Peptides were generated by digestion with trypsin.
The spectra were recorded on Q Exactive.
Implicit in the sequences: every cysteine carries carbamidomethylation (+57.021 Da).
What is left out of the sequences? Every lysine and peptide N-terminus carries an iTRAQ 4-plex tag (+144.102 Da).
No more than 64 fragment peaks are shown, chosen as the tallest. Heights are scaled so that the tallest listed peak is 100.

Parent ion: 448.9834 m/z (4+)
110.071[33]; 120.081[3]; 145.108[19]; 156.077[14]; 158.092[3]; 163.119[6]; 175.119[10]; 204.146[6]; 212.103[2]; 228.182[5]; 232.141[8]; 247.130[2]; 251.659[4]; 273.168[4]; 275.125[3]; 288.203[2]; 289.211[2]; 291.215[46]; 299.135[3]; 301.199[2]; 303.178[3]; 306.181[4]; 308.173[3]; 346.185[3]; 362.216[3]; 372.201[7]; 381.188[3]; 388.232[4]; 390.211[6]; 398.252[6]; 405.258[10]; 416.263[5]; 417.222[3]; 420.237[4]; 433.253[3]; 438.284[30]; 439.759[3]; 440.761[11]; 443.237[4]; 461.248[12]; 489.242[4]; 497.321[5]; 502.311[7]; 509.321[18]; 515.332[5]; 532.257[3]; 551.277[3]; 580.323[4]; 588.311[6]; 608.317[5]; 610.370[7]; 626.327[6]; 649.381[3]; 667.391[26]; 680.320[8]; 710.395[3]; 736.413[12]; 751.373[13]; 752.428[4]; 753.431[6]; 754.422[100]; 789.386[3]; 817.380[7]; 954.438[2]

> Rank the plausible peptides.
QFMEHHHLSPNK (0.99)

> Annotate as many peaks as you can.
y1 291.215
Imm-H 110.071
intact tag 145.108
y2 405.258
b4 680.320
y3 502.311
b5 817.380
y3(2+) 251.659
b1 273.168
b2 420.237
y2-NH3 388.232
int. SPN 299.135
b3 551.277
a5 789.386
Imm-F 120.081
b6 954.438